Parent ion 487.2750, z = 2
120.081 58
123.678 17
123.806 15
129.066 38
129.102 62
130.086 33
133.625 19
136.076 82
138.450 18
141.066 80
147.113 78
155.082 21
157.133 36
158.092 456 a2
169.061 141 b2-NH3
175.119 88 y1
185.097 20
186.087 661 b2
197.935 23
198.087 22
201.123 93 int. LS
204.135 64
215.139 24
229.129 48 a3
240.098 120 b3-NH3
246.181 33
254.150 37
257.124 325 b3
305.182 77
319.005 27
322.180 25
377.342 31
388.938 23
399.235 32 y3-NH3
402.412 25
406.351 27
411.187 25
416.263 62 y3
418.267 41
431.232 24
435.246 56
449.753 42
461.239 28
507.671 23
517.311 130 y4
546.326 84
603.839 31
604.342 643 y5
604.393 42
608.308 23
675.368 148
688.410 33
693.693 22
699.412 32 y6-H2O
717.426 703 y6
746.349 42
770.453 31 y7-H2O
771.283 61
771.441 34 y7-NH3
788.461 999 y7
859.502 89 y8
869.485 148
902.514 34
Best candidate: NAALSTQLR (near certain, 99%)
PTMs: none
Formula: C40H72N14O14
Bonds covered: 7 of 8
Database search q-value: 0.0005
Species: Rattus norvegicus
Observed mass: 972.535 Da
Residues the ladder does not order: Q7-L8

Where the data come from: The study covers Homo sapiens and Rattus norvegicus. Experimental condition: strain: H9c2; material: cardiomyoblast cells, GFP-Trap eluate gel band; genotype: overexpression of human EGFP-G3BP1 (adenovirus); dose: MOI 50; time: 24 h after transduction; medium: DMEM with 10% fetal bovine serum; extract: GFP-Trap pull-down, in-gel trypsin digest; fraction: gel bands a-b (~79 kDa doublet). The protease used was trypsin. Acquisition details: instrument Orbitrap Fusion Lumos, fragmentation HCD.